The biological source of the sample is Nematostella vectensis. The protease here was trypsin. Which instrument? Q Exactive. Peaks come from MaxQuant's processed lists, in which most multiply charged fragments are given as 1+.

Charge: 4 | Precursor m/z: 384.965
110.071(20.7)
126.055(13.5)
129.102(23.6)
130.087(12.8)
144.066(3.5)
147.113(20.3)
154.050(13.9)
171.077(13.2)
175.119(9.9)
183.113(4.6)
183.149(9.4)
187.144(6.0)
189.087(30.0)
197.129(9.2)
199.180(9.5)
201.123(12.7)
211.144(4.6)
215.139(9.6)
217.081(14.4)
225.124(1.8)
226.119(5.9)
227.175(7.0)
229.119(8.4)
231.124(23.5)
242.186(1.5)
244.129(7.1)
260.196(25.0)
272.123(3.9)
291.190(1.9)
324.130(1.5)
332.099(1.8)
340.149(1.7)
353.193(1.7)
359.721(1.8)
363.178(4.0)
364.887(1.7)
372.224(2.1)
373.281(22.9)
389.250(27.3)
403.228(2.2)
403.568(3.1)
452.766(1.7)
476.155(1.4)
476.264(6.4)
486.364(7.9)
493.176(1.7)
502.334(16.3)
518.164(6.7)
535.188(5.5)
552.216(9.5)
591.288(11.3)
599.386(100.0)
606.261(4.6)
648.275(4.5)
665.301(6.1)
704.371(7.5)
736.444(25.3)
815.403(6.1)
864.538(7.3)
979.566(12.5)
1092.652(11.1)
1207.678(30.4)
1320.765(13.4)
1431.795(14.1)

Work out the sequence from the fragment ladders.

The precursor, m/z 384.965 with charge state 4+, has neutral mass 1535.831 Da.

Beginning at water plus a proton (19.018), read the y ions from the C-terminus:
y1 175.119: +156.101 = R
y3 389.250: +214.131 = a gap, perhaps L/I + T
y4 502.334: +113.084 = L/I
y5 599.386: +97.052 = P
y6 736.444: +137.058 = H
y7 864.538: +128.094 = K
y8 979.566: +115.028 = D
y9 1092.652: +113.086 = L/I
y10 1207.678: +115.026 = D
y11 1320.765: +113.087 = L/I
Gap between the last y ion and the whole peptide (MH+): 216.07 = a gap, perhaps D + T, or E + S

Result: [216.07]LDLDKHPL[214.131]R, incomplete where a mass is shown. Any L could be I.

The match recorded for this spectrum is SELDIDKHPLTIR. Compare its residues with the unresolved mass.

SE accounts for the 216.07 gap (calc. 216.075).
TI accounts for the 214.131 gap (calc. 214.132).
Whole peptide: calculated 1535.831 Da, measured 1535.831.

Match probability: 99%
Interpreted peaks:
110.07: imm. H
175.12: y1
183.15: internal PL-28
187.14: internal LT-28
189.09: a2
197.13: internal LT-18
201.12: internal LD-28
211.14: internal PL
215.14: internal LT
217.08: b2
229.12: internal LD
244.13: internal DK
291.19: y5-18^2+
359.72: y6-18^2+
364.89: y9^3+
372.22: y3-17
389.25: y3
403.23: y10^3+
502.33: y4
599.39: y5
736.44: y6
864.54: y7
979.57: y8
1092.65: y9
1207.68: y10
1320.77: y11
1431.80: y12-18